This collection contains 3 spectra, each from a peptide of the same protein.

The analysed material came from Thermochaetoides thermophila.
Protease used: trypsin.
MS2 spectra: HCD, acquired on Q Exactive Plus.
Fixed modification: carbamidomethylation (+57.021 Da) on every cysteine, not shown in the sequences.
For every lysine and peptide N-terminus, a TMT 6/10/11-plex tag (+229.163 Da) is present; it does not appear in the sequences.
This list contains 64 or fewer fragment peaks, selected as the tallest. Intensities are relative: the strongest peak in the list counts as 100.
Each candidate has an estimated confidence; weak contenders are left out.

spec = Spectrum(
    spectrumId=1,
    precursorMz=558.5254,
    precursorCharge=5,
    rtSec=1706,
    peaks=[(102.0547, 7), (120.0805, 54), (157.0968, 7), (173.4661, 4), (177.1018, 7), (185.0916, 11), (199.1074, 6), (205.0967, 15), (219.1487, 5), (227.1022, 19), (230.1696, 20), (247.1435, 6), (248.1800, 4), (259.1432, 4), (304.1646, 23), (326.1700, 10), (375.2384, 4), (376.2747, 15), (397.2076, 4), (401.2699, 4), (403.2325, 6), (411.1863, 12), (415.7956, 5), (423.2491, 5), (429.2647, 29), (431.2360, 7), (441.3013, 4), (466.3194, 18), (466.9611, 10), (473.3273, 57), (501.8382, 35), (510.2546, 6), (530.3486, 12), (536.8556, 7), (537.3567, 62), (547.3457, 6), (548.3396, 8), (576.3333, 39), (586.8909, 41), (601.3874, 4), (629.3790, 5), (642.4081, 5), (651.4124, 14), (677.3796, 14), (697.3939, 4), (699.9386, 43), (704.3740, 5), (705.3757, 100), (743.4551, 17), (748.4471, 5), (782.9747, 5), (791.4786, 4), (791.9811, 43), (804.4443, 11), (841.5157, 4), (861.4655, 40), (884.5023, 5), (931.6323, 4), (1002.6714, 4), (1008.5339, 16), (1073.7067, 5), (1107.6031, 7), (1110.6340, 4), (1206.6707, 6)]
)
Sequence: AGAFEVGFVVPSPEVAATKPK (good)
Fragment ions: Imm-E 102.0547, Imm-F 120.0805, VG internal 157.0968, GF-28 internal 177.1018, PS internal 185.0916, PE-28 internal 199.1074, GF internal 205.0967, FV-28 internal 219.1487, PE internal 227.1022, intact tag 230.1696, FV internal 247.1435, VGF internal 304.1646, PEV internal 326.1700, y1 376.2747, PEVA internal 397.2076, a3 401.2699, VGFV internal 403.2325, PSPE internal 411.1863, y3^2+ 415.7956, b3 429.2647, y4^2+ 466.3194, y9^3+ 466.9611, y2 473.3273, y5^2+ 501.8382, PSPEV internal 510.2546, ATK internal 530.3486, y6^2+ 537.3567, a4 548.3396, b4 576.3333, y7^2+ 586.8909, AATK internal 601.3874, y8-18^2+ 642.4081, y8^2+ 651.4124, a5 677.3796, y9^2+ 699.9386, b5 705.3757, y10^2+ 743.4551, y11-18^2+ 782.9747, y11^2+ 791.9811, b6 804.4443, y12^2+ 841.5157, b7 861.4655, y4 931.6323, y5 1002.6714, b8 1008.5339, y6 1073.7067, b9 1107.6031, b10 1206.6707

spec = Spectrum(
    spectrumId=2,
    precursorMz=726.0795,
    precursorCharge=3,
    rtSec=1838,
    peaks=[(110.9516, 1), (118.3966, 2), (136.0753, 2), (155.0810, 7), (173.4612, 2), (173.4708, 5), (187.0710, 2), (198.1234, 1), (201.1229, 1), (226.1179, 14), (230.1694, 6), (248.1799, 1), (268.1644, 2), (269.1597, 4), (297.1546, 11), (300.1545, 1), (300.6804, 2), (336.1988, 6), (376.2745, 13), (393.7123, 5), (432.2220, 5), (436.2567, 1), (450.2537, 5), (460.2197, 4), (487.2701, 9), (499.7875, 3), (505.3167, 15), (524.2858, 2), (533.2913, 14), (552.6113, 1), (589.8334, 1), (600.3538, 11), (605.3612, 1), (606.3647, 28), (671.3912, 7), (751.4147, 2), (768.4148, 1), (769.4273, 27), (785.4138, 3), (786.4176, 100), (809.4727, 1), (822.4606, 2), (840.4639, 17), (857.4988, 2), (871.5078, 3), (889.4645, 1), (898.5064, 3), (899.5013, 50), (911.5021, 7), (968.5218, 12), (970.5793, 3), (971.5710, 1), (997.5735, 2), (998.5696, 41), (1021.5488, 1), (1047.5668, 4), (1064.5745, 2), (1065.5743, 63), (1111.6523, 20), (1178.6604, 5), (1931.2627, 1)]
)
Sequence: GAEIADIVLPGAAYTEK (firm)
Fragment ions: Imm-Y 136.0753, PG internal 155.0810, AD internal 187.0710, PGA internal 226.1179, intact tag 230.1694, LPG internal 268.1644, PGAA internal 297.1546, IAD internal 300.1545, y1 376.2745, PGAAY internal 460.2197, b3 487.2701, y2 505.3167, y8-18^2+ 524.2858, y8^2+ 533.2913, y9^2+ 589.8334, b4 600.3538, y3 606.3647, b5 671.3912, y4-18 751.4147, y4 769.4273, b6 786.4176, y5-18 822.4606, y5 840.4639, a7 871.5078, b7 899.5013, y6 911.5021, y7 968.5218, a8 970.5793, b8 998.5696, y8-18 1047.5668, y8 1065.5743, b9 1111.6523, y9 1178.6604

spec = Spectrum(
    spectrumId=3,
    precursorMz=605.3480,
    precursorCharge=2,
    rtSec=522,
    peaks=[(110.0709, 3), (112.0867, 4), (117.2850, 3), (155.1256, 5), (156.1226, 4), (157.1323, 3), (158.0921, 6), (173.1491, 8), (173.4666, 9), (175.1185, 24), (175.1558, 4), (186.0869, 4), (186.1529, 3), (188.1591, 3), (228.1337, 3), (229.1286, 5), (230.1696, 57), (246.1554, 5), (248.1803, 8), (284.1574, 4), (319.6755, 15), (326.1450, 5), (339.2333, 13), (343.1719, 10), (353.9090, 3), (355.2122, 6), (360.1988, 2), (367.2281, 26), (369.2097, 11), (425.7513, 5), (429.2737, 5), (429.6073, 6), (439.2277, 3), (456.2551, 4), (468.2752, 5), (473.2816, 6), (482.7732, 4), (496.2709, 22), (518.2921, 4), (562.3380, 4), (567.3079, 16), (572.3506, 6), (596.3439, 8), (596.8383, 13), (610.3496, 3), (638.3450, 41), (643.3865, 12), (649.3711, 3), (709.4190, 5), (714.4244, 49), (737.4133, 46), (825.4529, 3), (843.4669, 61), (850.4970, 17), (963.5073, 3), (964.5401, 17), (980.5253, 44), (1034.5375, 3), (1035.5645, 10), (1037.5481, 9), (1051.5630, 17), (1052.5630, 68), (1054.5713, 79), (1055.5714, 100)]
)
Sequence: HEAAVLNAR (firm)
Fragment ions: Imm-H 110.0709, Imm-R-17 112.0867, y1-17 158.0921, y1 175.1185, NA internal 186.0869, LN internal 228.1337, y2-17 229.1286, intact tag 230.1696, y2 246.1554, b4^2+ 319.6755, a1 339.2333, y3-17 343.1719, y3 360.1988, b1 367.2281, b5^2+ 369.2097, b6^2+ 425.7513, y4-17 456.2551, a2 468.2752, y4 473.2816, b7^2+ 482.7732, b2 496.2709, b8^2+ 518.2921, b3 567.3079, y5 572.3506, precursor-18^2+ 596.3439, precursor-17^2+ 596.8383, a4 610.3496, b4 638.3450, y6 643.3865, a5 709.4190, y7 714.4244, b5 737.4133, y8-18 825.4529, y8 843.4669, b6 850.4970, b7 964.5401

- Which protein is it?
  NADH-ubiquinone oxidoreductase 78 kDa subunit, mitochondrial (CTHT_0005960, G0RYA1, Chaetomium thermophilum).

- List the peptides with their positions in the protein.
  HEAAVLNAR (424-432), AGAFEVGFVVPSPEVAATKPK (535-555), GAEIADIVLPGAAYTEK (586-602).

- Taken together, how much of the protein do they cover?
  The protein has 750 residues and they cover 47 of them (6%).